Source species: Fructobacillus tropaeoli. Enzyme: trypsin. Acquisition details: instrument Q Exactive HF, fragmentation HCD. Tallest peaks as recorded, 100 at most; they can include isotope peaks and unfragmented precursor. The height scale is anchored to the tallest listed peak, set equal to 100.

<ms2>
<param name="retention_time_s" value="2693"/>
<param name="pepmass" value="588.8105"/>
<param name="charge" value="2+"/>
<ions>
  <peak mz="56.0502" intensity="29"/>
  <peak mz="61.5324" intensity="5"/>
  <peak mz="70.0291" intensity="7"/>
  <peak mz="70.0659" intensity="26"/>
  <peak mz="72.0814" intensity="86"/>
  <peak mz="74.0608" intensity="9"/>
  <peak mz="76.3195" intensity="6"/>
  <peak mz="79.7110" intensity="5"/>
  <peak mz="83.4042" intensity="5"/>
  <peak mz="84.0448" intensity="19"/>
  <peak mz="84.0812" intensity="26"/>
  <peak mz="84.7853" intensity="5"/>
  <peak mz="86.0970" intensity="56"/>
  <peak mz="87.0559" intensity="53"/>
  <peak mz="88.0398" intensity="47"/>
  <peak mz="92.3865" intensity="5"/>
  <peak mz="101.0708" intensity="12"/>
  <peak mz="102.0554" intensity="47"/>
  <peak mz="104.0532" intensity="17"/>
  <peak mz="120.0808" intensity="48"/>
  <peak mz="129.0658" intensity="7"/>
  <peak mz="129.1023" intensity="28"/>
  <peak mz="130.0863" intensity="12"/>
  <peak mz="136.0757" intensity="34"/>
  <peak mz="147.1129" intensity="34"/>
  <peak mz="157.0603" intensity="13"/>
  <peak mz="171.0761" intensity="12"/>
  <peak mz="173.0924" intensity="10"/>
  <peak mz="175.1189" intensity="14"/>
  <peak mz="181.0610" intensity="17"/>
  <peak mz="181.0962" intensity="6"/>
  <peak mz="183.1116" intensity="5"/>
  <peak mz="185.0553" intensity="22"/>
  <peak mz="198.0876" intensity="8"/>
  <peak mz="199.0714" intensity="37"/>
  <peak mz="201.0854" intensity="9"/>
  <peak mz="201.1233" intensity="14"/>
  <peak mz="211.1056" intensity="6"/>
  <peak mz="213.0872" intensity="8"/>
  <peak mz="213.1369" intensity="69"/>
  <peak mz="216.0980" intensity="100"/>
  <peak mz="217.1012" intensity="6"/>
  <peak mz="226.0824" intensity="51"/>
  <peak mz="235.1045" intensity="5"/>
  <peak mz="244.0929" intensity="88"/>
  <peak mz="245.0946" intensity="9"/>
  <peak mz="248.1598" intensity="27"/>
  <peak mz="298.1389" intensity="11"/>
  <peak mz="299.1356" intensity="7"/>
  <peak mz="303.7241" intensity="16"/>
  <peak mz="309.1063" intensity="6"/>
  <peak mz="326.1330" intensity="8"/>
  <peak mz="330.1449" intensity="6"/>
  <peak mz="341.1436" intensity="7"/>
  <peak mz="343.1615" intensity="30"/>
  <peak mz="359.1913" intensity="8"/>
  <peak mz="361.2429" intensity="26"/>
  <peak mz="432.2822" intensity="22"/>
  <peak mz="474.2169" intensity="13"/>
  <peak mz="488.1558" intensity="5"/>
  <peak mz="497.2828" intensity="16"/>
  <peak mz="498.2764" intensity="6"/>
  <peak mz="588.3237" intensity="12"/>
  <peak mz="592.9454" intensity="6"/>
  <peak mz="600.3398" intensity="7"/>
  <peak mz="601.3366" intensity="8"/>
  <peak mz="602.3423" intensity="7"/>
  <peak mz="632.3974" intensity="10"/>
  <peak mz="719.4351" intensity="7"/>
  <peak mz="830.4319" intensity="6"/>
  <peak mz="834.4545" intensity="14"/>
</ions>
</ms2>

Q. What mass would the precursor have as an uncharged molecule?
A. The value is 1175.606 Da, the product of (m/z − 1.00728) and 2.

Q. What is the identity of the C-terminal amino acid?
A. It is lysine (K).

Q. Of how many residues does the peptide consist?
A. Length: 11 residues.

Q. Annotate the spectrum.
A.
72.0814 imm. V
74.0608 imm. T
84.0448 imm. E-H2O
84.0812 imm. K-NH3
86.0970 imm. L/I
87.0559 a1+
88.0398 imm. D
102.0554 imm. E
129.1023 y1-H2O+
130.0863 y1-NH3+
147.1129 y1+
183.1116 internal SL-H2O
201.1233 internal SL
216.0980 a2+
217.1012 a2+ isotope
226.0824 b2-H2O+
244.0929 b2+
245.0946 b2+ isotope
248.1598 y2+
326.1330 b3-NH3+
343.1615 b3+
359.1913 internal SSLA
361.2429 y3+
432.2822 y4+
632.3974 y6+
719.4351 y7+
834.4545 y8+

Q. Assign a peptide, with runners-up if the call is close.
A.
#1 NEVDSSLALTK, 0.99

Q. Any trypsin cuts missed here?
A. The peptide contains none.

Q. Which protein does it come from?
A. Accessory Sec system protein Asp1 (asp1, A0A3F3H0Q4), residues 17 to 27.

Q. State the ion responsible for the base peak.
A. m/z 216.0980 is a2+: the first 2 residues (NE), charge 1+, minus CO.